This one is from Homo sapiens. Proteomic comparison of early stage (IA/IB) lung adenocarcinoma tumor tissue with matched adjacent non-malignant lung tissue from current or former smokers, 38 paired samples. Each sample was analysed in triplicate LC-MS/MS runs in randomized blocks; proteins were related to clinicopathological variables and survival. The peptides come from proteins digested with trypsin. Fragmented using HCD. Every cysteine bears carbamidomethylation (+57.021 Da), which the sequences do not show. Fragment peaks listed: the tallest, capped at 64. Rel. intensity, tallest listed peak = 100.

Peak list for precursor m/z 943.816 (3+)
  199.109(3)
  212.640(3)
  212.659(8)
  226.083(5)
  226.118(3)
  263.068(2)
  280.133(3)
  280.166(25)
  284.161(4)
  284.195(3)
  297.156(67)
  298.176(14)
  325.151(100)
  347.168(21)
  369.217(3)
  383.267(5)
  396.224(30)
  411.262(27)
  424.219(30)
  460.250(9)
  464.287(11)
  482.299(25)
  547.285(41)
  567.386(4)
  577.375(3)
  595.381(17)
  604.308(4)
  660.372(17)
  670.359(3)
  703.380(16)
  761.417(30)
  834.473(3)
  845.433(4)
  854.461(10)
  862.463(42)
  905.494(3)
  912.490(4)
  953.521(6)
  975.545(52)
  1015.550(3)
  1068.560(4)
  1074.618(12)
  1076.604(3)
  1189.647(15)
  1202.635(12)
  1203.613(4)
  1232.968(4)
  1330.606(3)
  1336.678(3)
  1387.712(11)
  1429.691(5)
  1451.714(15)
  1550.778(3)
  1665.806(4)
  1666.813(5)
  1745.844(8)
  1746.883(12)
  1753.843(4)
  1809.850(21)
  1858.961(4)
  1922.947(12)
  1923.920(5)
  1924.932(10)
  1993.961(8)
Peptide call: Q(deam)NVVPTVLALGSDVDMDVLTTLSLGDR
Reliability: 0.75
Runners-up: QN(deam)VVPTVLALGSDVDMDVLTTLSLGDR, probability 0.15
Protein: Collagen alpha-2(VI) chain (COL6A2, P12110)
Taxon: Homo sapiens
Annotation (top candidate):
347.168,y3 +GDR
460.250,y4 +L
547.285,y5 +S
660.372,y6 +L
761.417,y7 +T
862.463,y8 +T
975.545,y9 +L
1074.618,y10 +V
1189.647,y11 +D
845.433,y8-NH3
226.083,b2-H2O
325.151,b3-H2O
424.219,b4-H2O
834.473,b8-H2O
1076.604,b11-NH3
199.109,PT internal
280.166,VPT-H2O internal
284.195,VLA internal
298.176,VPT internal
411.262,PTVL internal
482.299,PTVLA internal
595.381,PTVLAL internal